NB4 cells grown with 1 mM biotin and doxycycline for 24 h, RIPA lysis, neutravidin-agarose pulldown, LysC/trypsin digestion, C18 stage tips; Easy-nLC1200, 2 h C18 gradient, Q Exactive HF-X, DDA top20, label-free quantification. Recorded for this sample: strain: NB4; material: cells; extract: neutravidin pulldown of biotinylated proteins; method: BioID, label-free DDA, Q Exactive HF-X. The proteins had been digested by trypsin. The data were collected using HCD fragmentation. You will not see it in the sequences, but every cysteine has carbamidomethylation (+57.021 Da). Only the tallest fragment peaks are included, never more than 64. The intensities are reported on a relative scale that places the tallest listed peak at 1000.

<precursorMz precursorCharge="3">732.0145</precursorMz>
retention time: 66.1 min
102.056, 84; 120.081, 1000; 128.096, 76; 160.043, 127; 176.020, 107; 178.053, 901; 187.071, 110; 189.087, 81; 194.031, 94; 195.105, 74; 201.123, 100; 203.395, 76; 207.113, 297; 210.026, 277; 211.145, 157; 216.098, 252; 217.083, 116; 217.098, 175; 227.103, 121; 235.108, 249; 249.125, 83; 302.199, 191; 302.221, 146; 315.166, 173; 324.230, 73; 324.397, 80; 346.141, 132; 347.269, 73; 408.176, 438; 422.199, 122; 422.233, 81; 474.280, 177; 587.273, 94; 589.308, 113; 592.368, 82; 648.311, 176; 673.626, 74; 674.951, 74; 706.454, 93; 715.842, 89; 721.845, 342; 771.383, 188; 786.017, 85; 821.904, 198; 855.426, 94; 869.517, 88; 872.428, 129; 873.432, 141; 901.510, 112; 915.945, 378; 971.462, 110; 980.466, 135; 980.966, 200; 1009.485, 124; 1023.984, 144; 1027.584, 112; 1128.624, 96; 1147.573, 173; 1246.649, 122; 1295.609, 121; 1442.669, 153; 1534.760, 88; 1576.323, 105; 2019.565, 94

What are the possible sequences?
FSESTTVFTGQCFIDRNGK (99%)

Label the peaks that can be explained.
102.056 is imm. E, 120.081 is imm. F, 189.087 is ST internal, 201.123 is TV internal, 207.113 is a2, 217.083 is SE internal, 217.098 is b2-H2O, 235.108 is b2, 249.125 is FT internal, 346.141 is b3-H2O, 474.280 is y4, 589.308 is y5, 648.311 is y11++, 721.845 is y12++, 771.383 is y13++, 821.904 is y14++, 872.428 is y15++, 915.945 is y16++, 971.462 is y17-H2O++, 980.466 is y17++, 980.966 is y17++ M+1, 1009.485 is y8, 1023.984 is y18++, 1295.609 is y11, 1442.669 is y12

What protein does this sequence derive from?
Avidin (AVD, P02701, Gallus gallus), residues 96 to 114.

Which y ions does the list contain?
y4, y5, y8, y11, y12, y13, y14, y15, y16, y17 and y18.